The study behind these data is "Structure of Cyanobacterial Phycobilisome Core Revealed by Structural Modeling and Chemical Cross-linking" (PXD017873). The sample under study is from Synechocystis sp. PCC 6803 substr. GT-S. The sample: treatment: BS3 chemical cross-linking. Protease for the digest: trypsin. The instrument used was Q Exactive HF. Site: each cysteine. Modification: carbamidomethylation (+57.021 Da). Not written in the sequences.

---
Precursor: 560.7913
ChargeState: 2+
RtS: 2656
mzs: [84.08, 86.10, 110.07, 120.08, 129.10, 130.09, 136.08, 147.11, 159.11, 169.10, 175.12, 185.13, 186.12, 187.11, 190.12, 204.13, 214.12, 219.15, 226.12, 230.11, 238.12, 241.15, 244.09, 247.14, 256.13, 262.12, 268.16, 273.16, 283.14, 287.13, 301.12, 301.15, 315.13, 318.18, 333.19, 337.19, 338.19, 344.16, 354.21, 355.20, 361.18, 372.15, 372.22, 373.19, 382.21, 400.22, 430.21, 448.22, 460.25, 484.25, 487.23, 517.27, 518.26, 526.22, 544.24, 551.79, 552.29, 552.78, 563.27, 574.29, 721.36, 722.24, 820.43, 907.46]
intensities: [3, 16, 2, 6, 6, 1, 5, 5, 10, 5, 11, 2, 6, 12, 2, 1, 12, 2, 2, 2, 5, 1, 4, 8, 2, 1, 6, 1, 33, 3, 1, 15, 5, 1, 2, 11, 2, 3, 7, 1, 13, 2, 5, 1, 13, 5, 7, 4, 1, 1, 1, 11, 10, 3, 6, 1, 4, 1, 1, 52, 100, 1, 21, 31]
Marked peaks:
| m/z | ion |
|---|---|
| 175.12 | y1 |
| 361.18 | y3 |
| 460.25 | y4 |
| 517.27 | y5 |
| 574.29 | y6 |
| 721.36 | y7 |
| 820.43 | y8 |
| 907.46 | y9 |
| 214.12 | b3 |
| 301.15 | b4 |
| 400.22 | b5 |
| 287.13 | y2-NH3 |
| 344.16 | y3-NH3 |
| 283.14 | b4-H2O |
| 382.21 | b5-H2O |
| 186.12 | a3 |
| 273.16 | a4 |
| 372.22 | a5 |
| 551.79 | prec-H2O++ |
| 159.11 | internal VS-CO |
| 169.10 | internal VS-H2O |
| 187.11 | internal VS |
| 262.12 | internal FGG |
| 120.08 | F immonium |
Assignment: GGVSVFGGVGER [99%]
Modifications: none
Chemical formula: C48H77N15O16
Mass error: +0.7 ppm
Matched intensity: 72%
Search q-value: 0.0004
Protein match: ATP synthase subunit beta (atpD, P26527)
Location: 184-195
Taxon: Synechocystis sp.
Termini: one end was not made by the enzyme